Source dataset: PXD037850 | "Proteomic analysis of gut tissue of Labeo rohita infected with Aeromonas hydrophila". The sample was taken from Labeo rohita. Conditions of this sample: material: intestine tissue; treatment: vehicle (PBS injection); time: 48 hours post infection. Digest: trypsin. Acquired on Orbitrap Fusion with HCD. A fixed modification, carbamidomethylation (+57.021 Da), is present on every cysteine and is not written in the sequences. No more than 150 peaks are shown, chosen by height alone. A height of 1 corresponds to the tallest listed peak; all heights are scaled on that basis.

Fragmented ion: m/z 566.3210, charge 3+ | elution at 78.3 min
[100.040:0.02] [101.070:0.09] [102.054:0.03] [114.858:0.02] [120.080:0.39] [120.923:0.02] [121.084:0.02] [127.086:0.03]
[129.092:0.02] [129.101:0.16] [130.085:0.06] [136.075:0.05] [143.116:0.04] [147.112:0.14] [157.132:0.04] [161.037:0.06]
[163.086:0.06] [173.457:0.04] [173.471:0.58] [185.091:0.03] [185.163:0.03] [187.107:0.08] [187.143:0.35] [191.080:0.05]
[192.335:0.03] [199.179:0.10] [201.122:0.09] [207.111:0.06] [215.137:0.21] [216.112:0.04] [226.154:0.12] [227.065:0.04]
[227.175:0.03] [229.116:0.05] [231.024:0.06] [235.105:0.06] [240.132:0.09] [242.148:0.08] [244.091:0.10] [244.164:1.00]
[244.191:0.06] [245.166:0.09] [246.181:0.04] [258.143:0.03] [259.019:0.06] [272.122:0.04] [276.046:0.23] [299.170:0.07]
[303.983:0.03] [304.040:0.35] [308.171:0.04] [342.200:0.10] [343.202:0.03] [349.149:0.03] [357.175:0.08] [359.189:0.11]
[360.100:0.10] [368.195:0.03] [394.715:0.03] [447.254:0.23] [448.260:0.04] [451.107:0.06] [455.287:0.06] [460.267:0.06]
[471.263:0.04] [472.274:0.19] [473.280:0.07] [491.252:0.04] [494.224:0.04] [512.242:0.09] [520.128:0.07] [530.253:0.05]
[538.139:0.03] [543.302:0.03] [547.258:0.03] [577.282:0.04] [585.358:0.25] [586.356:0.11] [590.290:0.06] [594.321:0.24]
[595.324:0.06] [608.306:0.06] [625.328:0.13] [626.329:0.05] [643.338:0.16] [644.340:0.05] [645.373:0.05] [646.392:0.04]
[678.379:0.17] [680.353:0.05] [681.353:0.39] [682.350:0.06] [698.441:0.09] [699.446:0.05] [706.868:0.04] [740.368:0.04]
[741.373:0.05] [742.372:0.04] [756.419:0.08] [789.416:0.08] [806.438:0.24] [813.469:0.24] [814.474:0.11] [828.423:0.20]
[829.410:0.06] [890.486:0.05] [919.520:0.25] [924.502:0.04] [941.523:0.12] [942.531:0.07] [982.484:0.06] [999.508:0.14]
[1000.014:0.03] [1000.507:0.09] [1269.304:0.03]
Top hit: EKGQSLLQDLILDPK (high)
Modified residues: none | Elemental formula: C75H129N19O25 | Error: +0.3 ppm | Matched intensity: 38% | Cleavages seen: 11 of 14 | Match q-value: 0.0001 | Observed mass: 1695.941 Da | Order taken from the database: E1-K2, G3-S5
Annotation: 147.11 is y1, 244.16 is y2, 359.19 is y3, 472.27 is y4, 585.36 is y5, 698.44 is y6, 813.47 is y7, 941.52 is y8, 471.26 is y8++, 258.14 is b2, 530.25 is b5, 643.34 is b6, 756.42 is b7, 999.51 is b9, 129.10 is y1-H2O, 130.09 is y1-NH3, 226.15 is y2-H2O, 924.50 is y8-NH3, 240.13 is b2-H2O, 512.24 is b5-H2O, 625.33 is b6-H2O, 982.48 is b9-NH3, 491.25 is b9-H2O++, 102.05 is a1, 342.20 is internal DLI, 357.18 is internal LQD, 455.29 is internal DLIL, 101.07 is immonium Q, 245.17 is y2 iso1, 343.20 is internal DLI iso1, 473.28 is y4 iso1, 626.33 is b6-H2O iso1, 644.34 is b6 iso1, 699.45 is y6 iso1, 814.47 is y7 iso1, 942.53 is y8 iso1, 1000.51 is b9 iso1